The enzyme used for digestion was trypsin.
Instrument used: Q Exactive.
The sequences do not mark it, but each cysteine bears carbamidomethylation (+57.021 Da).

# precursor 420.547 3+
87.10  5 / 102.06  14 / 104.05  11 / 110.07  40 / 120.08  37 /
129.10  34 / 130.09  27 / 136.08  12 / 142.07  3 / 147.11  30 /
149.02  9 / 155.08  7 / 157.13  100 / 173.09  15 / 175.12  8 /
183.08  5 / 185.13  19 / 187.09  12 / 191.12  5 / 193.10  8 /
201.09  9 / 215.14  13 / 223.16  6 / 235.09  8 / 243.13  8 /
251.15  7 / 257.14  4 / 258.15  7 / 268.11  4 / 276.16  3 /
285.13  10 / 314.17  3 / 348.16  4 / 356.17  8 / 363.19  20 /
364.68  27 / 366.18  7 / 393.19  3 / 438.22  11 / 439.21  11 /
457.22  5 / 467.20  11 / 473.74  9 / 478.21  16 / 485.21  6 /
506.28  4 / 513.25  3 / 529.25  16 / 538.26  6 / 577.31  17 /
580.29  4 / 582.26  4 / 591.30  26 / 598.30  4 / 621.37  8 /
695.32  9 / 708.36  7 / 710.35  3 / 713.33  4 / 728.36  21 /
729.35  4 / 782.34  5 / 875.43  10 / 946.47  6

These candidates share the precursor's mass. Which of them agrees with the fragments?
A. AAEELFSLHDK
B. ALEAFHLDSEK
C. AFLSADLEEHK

The peptide is ALEAFHLDSEK (B). Count of matched b and y ions: 1 for A, 14 for B and 1 for C.

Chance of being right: 99%
Explained peaks: y_1 = 147.11, y_2 = 276.16, y_3 = 363.19, y_4 = 478.21, y_5 = 591.30, y_6 = 728.36, y_6 2+ = 364.68, y_7 = 875.43, y_7 2+ = 438.22, y_8 = 946.47, y_8 2+ = 473.74, y_9 2+ = 538.26, b_2 = 185.13, b_3 = 314.17, y_1-H2O = 129.10, y_1-NH3 = 130.09, y_2-H2O = 258.15, y_3-H2O 2+ = 173.09, y_6-H2O = 710.35, y_6-NH3 2+ = 356.17, y_9-H2O 2+ = 529.25, a_2 = 157.13, int EA-H2O = 183.08, int EA = 201.09, int LE-CO = 215.14, int HL-CO = 223.16, int LE = 243.13, int HL = 251.15, int FH-CO = 257.14, int FH = 285.13, int HLD = 366.18, int EAFH = 485.21, int FHLD = 513.25, imm. E = 102.06, imm. H = 110.07, imm. F = 120.08